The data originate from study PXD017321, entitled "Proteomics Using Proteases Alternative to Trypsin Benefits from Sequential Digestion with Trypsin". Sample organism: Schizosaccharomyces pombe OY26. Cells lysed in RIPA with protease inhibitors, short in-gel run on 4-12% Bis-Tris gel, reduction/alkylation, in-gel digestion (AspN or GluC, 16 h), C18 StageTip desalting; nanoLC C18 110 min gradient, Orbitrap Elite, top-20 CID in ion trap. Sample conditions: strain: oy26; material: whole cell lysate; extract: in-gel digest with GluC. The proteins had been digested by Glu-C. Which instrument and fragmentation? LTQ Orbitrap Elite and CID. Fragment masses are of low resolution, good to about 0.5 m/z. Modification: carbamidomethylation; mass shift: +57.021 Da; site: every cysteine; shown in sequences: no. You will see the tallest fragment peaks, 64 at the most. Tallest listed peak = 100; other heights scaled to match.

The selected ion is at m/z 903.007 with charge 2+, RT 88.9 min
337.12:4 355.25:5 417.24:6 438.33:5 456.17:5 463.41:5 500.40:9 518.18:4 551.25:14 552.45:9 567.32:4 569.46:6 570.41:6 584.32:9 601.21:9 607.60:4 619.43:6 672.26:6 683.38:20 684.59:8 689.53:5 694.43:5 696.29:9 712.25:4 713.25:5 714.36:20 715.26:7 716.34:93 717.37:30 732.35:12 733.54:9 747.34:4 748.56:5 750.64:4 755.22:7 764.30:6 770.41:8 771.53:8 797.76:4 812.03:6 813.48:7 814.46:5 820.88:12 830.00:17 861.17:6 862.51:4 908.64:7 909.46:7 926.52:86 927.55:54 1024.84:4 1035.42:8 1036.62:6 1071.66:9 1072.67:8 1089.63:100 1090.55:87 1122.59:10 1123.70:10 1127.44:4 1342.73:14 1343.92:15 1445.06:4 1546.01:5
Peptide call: ITQKVISGVYPGVTTIE, 99%
Mods: none
Chemical formula: C82H137N19O26
Monoisotopic mass: 1803.9982 Da
Intensity explained: 66%
Bond coverage: 8 of 16
From protein: Ribonucleoside-diphosphate reductase large chain (cdc22, P36602)
Protein positions: 39-55
Neutral mass: 1803.999 Da
Order taken from the database: I1-Q3, K4-V5, G8-V9, G12-V13, T14-E17
Annotated peaks: 619.43 y(6), 716.34 y(7), 1035.42 y(10), 1122.59 y(11), 732.35 y(14)++, 570.41 b(5), 683.38 b(6), 770.41 b(7), 926.52 b(9), 1089.63 b(10), 1342.73 b(13), 601.21 y(6)-H2O, 908.64 b(9)-H2O, 909.46 b(9)-NH3, 1071.66 b(10)-H2O, 717.37 y(7) M+1, 927.55 b(9) M+1, 1090.55 b(10) M+1, 1343.92 b(13) M+1